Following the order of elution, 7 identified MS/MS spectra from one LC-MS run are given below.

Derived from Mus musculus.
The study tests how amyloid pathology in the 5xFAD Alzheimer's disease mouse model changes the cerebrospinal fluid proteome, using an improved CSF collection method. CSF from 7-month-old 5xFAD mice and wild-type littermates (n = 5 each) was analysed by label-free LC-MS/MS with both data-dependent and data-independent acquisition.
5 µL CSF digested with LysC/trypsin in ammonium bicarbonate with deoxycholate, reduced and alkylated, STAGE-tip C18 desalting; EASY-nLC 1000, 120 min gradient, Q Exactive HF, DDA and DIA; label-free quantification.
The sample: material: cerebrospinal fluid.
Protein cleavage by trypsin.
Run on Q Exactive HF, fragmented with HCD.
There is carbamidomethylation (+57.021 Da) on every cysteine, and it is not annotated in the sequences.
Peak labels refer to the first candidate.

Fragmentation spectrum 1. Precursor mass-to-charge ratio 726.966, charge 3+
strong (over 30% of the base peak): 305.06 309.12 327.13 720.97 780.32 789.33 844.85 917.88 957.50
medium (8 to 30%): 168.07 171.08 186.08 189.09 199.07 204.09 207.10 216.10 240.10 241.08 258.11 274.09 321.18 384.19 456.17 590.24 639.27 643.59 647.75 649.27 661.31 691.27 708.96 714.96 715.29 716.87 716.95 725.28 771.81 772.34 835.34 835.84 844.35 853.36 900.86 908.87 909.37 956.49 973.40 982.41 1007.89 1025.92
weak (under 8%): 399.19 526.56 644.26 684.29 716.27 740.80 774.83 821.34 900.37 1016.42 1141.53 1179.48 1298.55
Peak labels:
321.18  y3
661.31  y6
1141.53  y10
647.75  y11^2
691.27  y12^2
740.80  y13^2
789.33  y14^2
853.36  y15^2
917.88  y16^2
772.34  y7-NH3
780.32  y14-H2O^2
844.35  y15-H2O^2
844.85  y15-NH3^2
908.87  y16-H2O^2
909.37  y16-NH3^2
973.40  y17-NH3^2
1016.42  y18-H2O^2
199.07  b2-H2O
327.13  b3-H2O
456.17  b4-H2O
1007.89  b18-H2O^2
189.09  a2
720.97  parent-H2O^3
216.10  internal-SQ
240.10  internal-QE-H2O
258.11  internal-QE
Candidate peptides:
#1 ESQEQPVSDSHQQPNESSK with a calcium ion in place of two protons (+37.947 Da) (unlocalised) - probable

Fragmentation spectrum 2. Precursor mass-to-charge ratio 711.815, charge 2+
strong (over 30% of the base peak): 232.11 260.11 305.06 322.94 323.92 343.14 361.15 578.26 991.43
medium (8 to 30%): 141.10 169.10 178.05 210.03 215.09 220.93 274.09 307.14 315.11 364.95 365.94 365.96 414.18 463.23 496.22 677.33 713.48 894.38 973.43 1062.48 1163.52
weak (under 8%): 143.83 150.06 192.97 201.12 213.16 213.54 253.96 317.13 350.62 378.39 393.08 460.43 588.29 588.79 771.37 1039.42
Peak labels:
307.14  y2
463.23  y4
578.26  y5
677.33  y6
894.38  y8
991.43  y9
496.22  y9^2
1062.48  y10
1163.52  y11
260.11  b2
361.15  b3
343.14  b3-H2O
414.18  b4-H2O
232.11  a2
141.10  internal-AP-CO
169.10  internal-AP
201.12  internal-VT
315.11  internal-PGC
317.13  internal-GCV
Candidate peptides:
#1 CVTAPGCVN[Deamidated]GVCK - confident

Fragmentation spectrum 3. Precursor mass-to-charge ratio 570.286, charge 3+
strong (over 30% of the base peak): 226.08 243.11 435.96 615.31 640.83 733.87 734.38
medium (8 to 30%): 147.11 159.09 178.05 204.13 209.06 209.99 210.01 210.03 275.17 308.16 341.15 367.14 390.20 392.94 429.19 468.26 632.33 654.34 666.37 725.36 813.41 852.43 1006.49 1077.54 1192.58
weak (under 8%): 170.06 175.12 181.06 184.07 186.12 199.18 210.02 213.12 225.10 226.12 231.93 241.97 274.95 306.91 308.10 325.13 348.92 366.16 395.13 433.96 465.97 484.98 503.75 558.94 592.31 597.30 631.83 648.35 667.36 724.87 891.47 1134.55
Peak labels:
147.11  y1
204.13  y2
275.17  y3
390.20  y4
615.31  y6
308.16  y6^2
813.41  y8
592.31  y11^2
640.83  y12^2
733.87  y13^2
243.11  b2
429.19  b3
186.12  y2-H2O
597.30  y6-H2O
631.83  y12-H2O^2
724.87  y13-H2O^2
725.36  y13-NH3^2
225.10  b2-H2O
226.08  b2-NH3
226.12  internal-PQ
341.15  internal-PQD
468.26  internal-PVRD
159.09  imm(W)
632.33  y12-H2O^2 13C
734.38  y13^2 13C
Candidate peptides:
#1 NQWPVRDPTPQDAGK - confident

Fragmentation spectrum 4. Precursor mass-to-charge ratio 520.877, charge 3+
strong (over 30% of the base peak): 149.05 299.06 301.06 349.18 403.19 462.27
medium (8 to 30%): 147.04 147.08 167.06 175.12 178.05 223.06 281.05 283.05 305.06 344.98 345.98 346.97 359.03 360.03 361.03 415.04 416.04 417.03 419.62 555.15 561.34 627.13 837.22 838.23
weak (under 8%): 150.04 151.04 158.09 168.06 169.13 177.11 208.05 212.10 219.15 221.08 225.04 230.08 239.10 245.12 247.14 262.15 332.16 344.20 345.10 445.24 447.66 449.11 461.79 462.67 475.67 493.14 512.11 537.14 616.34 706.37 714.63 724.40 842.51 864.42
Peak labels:
175.12  y1
262.15  y2
349.18  y3
462.27  y4
561.34  y5
724.40  y6
230.08  b3
345.10  b4
837.22  b8
158.09  y1-NH3
245.12  y2-NH3
332.16  y3-NH3
445.24  y4-NH3
838.23  b8 13C
Candidate peptides:
#1 GGDDLDPNYVLSSR with an iron(III) ion in place of three protons (+52.911 Da) (unlocalised) - probable

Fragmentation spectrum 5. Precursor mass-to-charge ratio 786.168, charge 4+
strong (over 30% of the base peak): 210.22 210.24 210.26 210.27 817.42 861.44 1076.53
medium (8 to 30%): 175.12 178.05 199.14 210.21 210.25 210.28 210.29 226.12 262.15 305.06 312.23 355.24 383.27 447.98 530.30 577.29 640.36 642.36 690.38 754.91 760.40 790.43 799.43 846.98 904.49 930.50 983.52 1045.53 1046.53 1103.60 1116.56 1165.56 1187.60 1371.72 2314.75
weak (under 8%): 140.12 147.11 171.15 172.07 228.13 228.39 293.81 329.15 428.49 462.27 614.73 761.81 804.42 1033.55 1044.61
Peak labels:
175.12  y1
262.15  y2
462.27  y4
577.29  y5
690.38  y6
804.42  y7
861.44  y8
1076.53  y10
642.36  b12^2
754.91  b14^2
790.43  b15^2
846.98  b16^2
904.49  b17^2
983.52  b19^2
Candidate peptides:
#1 RPPTPKPPPVSEPQALDTGVSQGNLDSLSR with an M+1 precursor - probable

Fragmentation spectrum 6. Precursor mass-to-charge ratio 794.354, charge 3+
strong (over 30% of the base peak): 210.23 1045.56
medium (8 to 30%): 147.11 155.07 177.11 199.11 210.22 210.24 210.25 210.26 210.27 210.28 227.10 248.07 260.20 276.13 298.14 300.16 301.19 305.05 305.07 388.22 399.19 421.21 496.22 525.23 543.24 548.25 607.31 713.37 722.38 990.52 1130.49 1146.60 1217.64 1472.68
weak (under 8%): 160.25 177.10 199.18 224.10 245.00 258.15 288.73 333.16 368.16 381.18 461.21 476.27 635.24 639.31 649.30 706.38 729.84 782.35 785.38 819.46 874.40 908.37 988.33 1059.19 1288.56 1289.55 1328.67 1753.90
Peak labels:
147.11  y1
301.19  y3
388.22  y4
548.25  y5
782.35  y7
1130.49  y10
1288.56  y12
1472.68  y14
248.07  b2
635.24  b7
908.37  b9
Candidate peptides:
#1 SCASSAACLIASAGYQSFCSPGK with an M+1 precursor - probable

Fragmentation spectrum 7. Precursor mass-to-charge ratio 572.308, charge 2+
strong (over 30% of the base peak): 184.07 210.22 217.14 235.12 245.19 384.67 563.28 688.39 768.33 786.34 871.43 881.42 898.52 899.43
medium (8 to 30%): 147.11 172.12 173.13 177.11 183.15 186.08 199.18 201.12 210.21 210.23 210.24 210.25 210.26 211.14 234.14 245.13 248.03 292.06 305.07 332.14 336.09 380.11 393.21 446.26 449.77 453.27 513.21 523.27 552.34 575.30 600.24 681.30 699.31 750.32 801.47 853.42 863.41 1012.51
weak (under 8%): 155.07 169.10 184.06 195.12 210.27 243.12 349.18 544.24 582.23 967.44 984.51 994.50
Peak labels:
245.19  y2
235.12  b2
513.21  b4
600.24  b5
699.31  b6
786.34  b7
899.43  b8
1012.51  b9
332.14  b3-H2O
582.23  b5-H2O
681.30  b6-H2O
768.33  b7-H2O
384.67  b7-H2O^2
881.42  b8-H2O
994.50  b9-H2O
871.43  a8
984.51  a9
Candidate peptides:
#1 HPDYSVSLLL - confident